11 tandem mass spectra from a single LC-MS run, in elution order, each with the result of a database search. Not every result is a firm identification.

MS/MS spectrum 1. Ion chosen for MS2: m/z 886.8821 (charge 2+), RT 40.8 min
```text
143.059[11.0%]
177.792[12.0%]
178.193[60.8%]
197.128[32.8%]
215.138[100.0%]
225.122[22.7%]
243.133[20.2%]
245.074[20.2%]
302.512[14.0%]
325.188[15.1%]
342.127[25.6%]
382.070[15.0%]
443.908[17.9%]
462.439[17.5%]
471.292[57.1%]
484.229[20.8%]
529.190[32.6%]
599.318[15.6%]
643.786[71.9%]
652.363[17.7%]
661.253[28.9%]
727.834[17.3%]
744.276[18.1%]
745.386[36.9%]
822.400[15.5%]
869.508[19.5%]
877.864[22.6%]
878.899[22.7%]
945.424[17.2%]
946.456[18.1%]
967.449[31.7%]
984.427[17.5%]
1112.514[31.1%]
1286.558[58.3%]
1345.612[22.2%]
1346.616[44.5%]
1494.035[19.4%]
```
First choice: EIEDPEDRKPEDWD (toss-up)
Peak labels:
- 661.253: y5
- 1286.558: y10
- 643.786: y10(2+)
- 243.133: b2
- 984.427: b8
- 1112.514: b9
- 225.122: b2-H2O
- 215.138: a2
- 877.864: precursor-H2O(2+)
- 342.127: internal-EDP

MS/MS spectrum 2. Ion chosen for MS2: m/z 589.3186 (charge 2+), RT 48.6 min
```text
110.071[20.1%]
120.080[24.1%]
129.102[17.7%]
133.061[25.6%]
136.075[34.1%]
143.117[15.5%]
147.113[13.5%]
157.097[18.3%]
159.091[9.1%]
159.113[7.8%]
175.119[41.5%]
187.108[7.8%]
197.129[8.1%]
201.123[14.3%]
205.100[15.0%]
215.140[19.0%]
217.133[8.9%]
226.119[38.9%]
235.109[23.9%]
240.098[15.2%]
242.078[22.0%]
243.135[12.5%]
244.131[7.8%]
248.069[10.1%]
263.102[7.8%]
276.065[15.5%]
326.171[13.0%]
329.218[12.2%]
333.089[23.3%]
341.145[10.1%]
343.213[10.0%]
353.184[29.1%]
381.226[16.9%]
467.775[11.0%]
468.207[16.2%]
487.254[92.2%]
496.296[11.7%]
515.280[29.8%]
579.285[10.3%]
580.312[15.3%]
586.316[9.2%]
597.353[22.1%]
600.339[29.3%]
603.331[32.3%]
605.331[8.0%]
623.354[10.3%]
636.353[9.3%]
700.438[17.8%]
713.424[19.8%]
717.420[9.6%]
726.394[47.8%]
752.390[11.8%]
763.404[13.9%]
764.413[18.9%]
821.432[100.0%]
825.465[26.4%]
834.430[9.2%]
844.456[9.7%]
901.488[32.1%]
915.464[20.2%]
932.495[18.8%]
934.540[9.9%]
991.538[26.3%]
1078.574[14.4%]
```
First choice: VSGIGGAANLYR (very likely)
Peak labels:
- 175.119: y1
- 636.353: y5
- 764.413: y7
- 821.432: y8
- 991.538: y10
- 1078.574: y11
- 187.108: b2
- 244.131: b3
- 226.119: b3-H2O
- 159.113: a2
- 580.312: precursor-H2O(2+)
- 136.075: immonium Y

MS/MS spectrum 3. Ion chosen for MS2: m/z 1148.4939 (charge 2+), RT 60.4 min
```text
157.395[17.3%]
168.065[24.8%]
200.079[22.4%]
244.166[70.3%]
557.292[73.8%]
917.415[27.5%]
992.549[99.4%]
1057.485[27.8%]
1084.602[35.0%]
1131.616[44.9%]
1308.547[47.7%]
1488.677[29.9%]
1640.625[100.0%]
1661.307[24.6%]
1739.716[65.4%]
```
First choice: SAQRDDMIFEDC(+57.02)GDVPSEPK (very likely)
Peak labels:
- 244.166: y2
- 557.292: y5
- 917.415: b8
- 1308.547: b11
- 1640.625: b14
- 1739.716: b15

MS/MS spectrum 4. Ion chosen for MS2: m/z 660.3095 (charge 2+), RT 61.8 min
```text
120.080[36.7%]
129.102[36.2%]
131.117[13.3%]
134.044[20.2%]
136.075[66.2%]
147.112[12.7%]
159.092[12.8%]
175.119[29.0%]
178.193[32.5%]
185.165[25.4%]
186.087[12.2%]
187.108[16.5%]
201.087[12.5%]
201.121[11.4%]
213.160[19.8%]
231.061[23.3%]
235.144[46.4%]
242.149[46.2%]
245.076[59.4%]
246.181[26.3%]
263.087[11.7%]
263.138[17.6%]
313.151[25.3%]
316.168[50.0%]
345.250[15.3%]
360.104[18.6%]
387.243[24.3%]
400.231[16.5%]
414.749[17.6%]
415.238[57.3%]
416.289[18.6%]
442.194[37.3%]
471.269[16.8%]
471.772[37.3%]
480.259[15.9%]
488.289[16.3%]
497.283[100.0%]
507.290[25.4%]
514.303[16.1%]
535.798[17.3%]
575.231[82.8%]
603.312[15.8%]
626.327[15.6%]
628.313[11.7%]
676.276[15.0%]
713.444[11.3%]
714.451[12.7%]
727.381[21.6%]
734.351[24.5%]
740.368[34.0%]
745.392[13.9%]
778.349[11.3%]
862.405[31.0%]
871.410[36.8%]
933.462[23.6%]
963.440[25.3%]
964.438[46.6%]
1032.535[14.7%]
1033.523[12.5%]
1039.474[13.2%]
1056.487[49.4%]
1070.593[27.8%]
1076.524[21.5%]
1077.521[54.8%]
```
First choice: VLASC(+57.02)LTPSGAED (very likely)
Peak labels:
- 134.044: y1
- 263.087: y2
- 575.231: y6
- 676.276: y7
- 213.160: b2
- 745.392: b7
- 245.076: y2-H2O
- 626.327: b6-H2O
- 727.381: b7-H2O
- 185.165: a2

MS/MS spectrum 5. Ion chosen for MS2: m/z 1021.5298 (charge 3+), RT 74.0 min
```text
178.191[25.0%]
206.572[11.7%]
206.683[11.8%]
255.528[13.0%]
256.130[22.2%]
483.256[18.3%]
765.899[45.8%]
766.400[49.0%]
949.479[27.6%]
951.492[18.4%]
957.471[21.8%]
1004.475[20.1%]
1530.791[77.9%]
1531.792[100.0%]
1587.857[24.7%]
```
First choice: not identified

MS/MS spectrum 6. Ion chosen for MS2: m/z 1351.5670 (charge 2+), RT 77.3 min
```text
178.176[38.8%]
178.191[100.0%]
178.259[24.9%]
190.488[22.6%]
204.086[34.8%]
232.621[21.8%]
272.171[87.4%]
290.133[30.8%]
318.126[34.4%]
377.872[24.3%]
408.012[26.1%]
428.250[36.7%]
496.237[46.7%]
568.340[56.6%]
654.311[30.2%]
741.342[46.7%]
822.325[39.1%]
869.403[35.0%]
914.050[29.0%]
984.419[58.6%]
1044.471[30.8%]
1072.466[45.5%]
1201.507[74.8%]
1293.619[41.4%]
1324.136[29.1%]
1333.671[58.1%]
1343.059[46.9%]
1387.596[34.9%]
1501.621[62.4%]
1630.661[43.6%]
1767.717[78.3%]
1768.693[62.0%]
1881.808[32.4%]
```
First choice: MWFDNQIHEADTTEDQSGTSFDK (near certain)
Peak labels:
- 496.237: y4
- 654.311: y6
- 741.342: y7
- 869.403: y8
- 984.419: y9
- 1501.621: y14
- 1630.661: y15
- 1767.717: y16
- 318.126: b2
- 822.325: b6
- 1072.466: b8
- 1201.507: b9
- 1387.596: b11
- 290.133: a2
- 1044.471: a8
- 1343.059: precursor-NH3(2+)

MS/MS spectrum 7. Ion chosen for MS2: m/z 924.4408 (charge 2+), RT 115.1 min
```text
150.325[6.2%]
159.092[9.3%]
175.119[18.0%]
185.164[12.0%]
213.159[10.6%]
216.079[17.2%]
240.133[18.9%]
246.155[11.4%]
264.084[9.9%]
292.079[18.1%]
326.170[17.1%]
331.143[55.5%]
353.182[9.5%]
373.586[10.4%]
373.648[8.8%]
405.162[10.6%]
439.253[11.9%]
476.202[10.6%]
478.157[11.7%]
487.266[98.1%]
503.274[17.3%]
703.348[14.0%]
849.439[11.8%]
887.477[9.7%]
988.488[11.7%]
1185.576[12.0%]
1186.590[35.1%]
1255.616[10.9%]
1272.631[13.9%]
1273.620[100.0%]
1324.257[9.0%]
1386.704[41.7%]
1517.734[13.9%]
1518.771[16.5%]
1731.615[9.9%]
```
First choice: AVC(+57.02)MLSN(-17.03)TTAIAEAWAR (likely)
Peak labels:
- 175.119: y1
- 246.155: y2
- 503.274: y4
- 703.348: y6
- 887.477: y8
- 1186.590: y11
- 1273.620: y12
- 1386.704: y13
- 1517.734: y14
- 331.143: b3
- 1255.616: y12-H2O
- 264.084: internal-C(+57.02)M-CO
- 292.079: internal-C(+57.02)M
- 405.162: internal-C(+57.02)ML
- 159.092: immonium W

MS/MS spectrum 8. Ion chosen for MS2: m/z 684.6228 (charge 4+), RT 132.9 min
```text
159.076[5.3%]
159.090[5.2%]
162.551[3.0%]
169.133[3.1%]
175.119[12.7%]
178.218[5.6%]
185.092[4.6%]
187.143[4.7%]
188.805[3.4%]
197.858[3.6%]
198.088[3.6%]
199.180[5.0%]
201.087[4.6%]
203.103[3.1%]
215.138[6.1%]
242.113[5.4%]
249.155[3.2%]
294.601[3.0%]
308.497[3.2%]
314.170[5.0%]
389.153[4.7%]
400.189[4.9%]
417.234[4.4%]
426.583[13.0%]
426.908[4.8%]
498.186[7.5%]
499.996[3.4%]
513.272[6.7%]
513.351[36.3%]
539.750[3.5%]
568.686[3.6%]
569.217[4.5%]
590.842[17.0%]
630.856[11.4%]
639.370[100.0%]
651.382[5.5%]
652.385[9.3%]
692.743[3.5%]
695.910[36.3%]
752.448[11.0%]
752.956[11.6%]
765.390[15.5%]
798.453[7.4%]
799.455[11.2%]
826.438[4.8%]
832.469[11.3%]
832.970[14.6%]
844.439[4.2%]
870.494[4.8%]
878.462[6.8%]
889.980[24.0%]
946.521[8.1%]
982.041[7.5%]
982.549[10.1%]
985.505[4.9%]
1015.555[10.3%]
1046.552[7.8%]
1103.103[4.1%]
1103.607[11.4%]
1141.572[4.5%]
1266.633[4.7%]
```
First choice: ASGTTLLEALDC(+57.02)ILPPTRPTDKPLR (near certain)
Peak labels:
- 175.119: y1
- 513.351: y4
- 590.842: y10(2+)
- 639.370: y11(2+)
- 426.583: y11(3+)
- 695.910: y12(2+)
- 752.448: y13(2+)
- 832.469: y14(2+)
- 889.980: y15(2+)
- 946.521: y16(2+)
- 982.041: y17(2+)
- 1046.552: y18(2+)
- 1103.103: y19(2+)
- 159.076: b2
- 844.439: b9
- 630.856: y11-NH3(2+)
- 198.088: b3-H2O
- 185.092: internal-TT-H2O
- 187.143: internal-TL-CO
- 201.087: internal-EA
- 203.103: internal-TT
- 215.138: internal-TL
- 314.170: internal-LEA
- 752.956: y13(2+) 13C
- 832.970: y14(2+) 13C
- 982.549: y17(2+) 13C

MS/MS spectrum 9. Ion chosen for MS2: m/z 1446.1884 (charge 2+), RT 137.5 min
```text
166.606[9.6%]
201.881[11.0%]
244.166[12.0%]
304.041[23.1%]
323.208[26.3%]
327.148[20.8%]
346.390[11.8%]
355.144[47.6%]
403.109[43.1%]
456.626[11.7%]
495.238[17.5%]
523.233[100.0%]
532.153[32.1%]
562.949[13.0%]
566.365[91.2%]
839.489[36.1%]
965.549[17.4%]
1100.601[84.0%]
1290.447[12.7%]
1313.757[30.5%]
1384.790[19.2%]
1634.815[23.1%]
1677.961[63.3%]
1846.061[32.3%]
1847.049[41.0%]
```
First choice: C(+39.99)C(+57.02)VEC(+57.02)PPC(+57.02)PAPPVAGPSVFLFPPKPK (toss-up)
Peak labels:
- 244.166: y2
- 566.365: y5
- 1313.757: y12
- 1384.790: y13
- 1677.961: y16
- 839.489: y16(2+)
- 1846.061: y18
- 1100.601: y21(2+)
- 304.041: b2
- 403.109: b3
- 532.153: b4
- 323.208: internal-PPK
- 355.144: internal-C(+57.02)PP
- 523.233: internal-PPC(+57.02)PA
- 1847.049: y18 13C

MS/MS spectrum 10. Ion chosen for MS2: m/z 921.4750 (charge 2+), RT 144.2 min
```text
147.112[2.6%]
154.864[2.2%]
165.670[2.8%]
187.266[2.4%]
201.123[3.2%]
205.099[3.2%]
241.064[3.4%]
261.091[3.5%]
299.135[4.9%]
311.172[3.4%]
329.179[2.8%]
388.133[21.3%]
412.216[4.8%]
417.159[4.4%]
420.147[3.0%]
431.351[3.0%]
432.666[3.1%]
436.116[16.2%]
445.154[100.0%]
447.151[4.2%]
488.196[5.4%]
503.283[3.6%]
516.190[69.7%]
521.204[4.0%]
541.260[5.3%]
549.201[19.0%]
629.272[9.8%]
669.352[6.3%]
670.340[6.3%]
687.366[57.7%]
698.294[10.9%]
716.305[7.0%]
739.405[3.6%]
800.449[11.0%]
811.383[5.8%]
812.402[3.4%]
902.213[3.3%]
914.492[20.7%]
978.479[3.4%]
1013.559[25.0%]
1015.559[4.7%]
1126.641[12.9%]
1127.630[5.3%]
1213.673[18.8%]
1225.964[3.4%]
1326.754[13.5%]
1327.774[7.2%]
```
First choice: C(+39.99)PFGALSIVNLPSNLEK (likely)
Peak labels:
- 147.112: y1
- 503.283: y4
- 687.366: y6
- 800.449: y7
- 914.492: y8
- 1013.559: y9
- 1126.641: y10
- 1213.673: y11
- 1326.754: y12
- 241.064: b2
- 388.133: b3
- 445.154: b4
- 516.190: b5
- 629.272: b6
- 716.305: b7
- 669.352: y6-H2O
- 670.340: y6-NH3
- 698.294: b7-H2O
- 811.383: b8-H2O
- 417.159: a4
- 488.196: a5
- 201.123: internal-LS
- 299.135: internal-PSN
- 329.179: internal-GALS
- 412.216: internal-NLPS
- 541.260: internal-PSNLE

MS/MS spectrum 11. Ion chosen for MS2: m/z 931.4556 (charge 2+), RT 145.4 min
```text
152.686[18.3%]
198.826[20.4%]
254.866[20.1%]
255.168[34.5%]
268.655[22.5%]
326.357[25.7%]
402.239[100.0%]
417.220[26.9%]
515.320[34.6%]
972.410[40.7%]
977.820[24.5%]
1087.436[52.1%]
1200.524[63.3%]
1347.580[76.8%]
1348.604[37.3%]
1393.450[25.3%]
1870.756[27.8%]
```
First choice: (+27.99)-ILFIFIDSDHTDNQR (very likely)
Peak labels:
- 417.220: y3
- 972.410: y8
- 1087.436: y9
- 1200.524: y10
- 1347.580: y11
- 255.168: b2
- 402.239: b3
- 515.320: b4

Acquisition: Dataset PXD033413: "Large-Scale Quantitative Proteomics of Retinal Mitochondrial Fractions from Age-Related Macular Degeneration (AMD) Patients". Taxon: Homo sapiens. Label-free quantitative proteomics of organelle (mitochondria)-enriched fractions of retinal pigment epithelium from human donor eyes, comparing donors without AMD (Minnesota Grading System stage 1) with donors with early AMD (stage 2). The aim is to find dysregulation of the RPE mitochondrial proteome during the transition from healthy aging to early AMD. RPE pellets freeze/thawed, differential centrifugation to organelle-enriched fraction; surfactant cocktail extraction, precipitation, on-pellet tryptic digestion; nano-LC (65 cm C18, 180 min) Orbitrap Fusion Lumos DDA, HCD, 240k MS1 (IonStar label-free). Experimental condition: material: retinal pigment epithelium, organelle-enriched fraction; clinical group: early AMD (Minnesota Grading System stage 2). Protease: trypsin. Measurements were performed with Orbitrap Fusion Lumos as the instrument.